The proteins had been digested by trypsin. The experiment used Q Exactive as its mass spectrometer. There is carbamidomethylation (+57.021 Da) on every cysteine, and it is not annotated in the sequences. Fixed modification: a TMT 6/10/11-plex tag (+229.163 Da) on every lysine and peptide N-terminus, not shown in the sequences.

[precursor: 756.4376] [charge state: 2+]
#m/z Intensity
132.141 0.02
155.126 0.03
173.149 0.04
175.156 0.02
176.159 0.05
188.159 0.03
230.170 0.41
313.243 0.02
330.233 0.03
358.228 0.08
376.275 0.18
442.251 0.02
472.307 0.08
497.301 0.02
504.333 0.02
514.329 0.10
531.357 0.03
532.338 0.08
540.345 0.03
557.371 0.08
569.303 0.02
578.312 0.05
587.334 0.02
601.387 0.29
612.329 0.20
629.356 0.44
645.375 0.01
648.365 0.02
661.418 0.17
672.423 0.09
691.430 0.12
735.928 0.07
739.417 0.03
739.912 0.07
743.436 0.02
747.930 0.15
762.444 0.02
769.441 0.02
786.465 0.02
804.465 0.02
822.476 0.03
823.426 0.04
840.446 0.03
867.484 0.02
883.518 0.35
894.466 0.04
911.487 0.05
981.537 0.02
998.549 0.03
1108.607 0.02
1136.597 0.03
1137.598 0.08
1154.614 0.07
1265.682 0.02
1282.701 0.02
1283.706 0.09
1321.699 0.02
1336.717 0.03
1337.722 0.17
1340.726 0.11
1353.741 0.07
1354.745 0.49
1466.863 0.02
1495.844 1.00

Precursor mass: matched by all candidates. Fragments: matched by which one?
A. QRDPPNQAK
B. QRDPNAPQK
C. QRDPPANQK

Candidate B. How many b and y ions match? 8 for A, 13 for B and 9 for C.

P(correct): 99%
Peaks accounted for: [(376.275, "y1+"), (504.333, "y2+"), (601.387, "y3+"), (672.423, "y4+"), (786.465, "y5+"), (883.518, "y6+"), (998.549, "y7+"), (358.228, "b1+"), (514.329, "b2+"), (629.356, "b3+"), (840.446, "b5+"), (911.487, "b6+"), (1136.597, "b8+"), (769.441, "y5-NH3+"), (497.301, "b2-NH3+"), (612.329, "b3-NH3+"), (823.426, "b5-NH3+"), (894.466, "b6-NH3+"), (330.233, "a1+"), (1108.607, "a8+"), (747.930, "parent-NH3++"), (230.170, "tag ion")]